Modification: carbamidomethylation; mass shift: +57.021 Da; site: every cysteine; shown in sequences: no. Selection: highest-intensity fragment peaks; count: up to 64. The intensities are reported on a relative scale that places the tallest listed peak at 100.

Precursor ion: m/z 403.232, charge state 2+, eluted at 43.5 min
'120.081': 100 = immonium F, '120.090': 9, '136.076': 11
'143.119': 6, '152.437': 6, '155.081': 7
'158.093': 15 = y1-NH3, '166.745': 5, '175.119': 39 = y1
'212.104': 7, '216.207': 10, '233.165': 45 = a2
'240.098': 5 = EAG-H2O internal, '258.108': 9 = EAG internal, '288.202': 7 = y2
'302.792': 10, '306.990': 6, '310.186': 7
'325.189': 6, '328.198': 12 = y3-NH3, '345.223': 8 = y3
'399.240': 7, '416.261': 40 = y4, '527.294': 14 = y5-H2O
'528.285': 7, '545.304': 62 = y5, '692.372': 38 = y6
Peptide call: LFEAGLR
Estimated confidence: 0.99
Mods: none
Molecular formula: C37H60N10O10
Bond coverage: 6 of 6
Measured neutral mass: 804.449 Da
Order not shown by the fragments: none

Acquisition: The study covers Candida albicans and Proteus mirabilis HI4320. Conditions of this sample: strain: HI4320; medium: KBM cell culture medium; treatment: none (unconditioned medium); time: 5 h. Digest: trypsin. Measurements were performed with Q Exactive HF as the instrument.